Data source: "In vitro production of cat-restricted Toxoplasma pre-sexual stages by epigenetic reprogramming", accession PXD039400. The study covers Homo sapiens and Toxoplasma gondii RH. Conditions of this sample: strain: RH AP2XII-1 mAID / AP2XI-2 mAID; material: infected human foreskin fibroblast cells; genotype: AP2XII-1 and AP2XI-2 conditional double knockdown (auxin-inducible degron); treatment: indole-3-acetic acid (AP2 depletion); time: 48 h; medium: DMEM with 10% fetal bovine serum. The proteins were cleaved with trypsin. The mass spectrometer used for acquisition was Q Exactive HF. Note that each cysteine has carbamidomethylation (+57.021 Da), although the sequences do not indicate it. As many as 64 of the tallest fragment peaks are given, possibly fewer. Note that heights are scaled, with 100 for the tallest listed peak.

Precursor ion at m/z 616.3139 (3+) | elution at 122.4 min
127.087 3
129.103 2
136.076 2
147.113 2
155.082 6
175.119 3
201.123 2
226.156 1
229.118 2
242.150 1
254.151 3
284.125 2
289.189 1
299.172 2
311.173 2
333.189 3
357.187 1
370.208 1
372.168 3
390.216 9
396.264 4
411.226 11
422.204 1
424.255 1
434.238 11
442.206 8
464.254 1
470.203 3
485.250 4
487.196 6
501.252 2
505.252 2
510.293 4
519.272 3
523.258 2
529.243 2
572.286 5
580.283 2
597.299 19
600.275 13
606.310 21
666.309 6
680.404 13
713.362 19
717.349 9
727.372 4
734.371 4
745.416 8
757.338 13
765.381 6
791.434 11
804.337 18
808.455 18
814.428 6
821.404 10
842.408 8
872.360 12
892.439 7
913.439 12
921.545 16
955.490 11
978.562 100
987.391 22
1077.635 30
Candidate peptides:
#1 LDAYHLLEASQSETAAK [0.99]
Modifications: none; Precursor mass error: +4.9 ppm; Intensity explained: 26%; Bond coverage: 10 of 16; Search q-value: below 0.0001; Neutral mass: 1845.920 Da
What each peak is: 147.11 y1, 289.19 y3, 519.27 y5, 606.31 y6, 734.37 y7, 821.40 y8, 892.44 y9, 229.12 b2, 600.28 b5, 713.36 b6, 357.19 b6++, 955.49 b8, 129.10 y1-H2O, 717.35 y7-NH3, 765.38 y14-H2O++, 842.41 b16-NH3++, 201.12 a2, 572.29 a5, 372.17 internal AYH, 485.25 internal AYHL, 487.20 internal DAYH, 136.08 imm(Y)
Looks chimeric with: GPVGLQGLVTYK, charge 2, m/z 616.36; its peaks: 155.08 b2, 254.15 b3, 311.17 b4, 411.23 y3, 424.26 b5, 510.29 y4, 680.40 y6, 808.46 y7, 921.55 y8, 978.56 y9, 1077.64 y10